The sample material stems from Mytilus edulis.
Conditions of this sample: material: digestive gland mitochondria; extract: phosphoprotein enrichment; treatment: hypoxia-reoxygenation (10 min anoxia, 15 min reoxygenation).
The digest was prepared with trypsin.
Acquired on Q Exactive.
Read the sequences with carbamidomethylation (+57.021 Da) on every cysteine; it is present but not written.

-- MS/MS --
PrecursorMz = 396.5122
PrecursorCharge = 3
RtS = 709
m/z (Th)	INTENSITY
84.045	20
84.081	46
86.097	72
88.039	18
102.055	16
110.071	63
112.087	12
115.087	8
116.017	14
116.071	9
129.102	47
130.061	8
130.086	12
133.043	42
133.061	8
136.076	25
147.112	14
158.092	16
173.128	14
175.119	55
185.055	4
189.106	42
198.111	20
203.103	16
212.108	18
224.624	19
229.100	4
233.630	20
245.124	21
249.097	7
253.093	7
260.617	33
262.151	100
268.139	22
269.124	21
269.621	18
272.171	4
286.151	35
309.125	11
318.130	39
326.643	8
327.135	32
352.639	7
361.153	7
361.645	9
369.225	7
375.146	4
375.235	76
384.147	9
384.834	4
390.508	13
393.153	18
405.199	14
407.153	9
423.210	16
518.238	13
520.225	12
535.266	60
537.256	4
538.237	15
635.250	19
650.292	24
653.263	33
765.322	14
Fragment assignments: none made
Peptide call: no confident match
Measured neutral mass: 1186.515 Da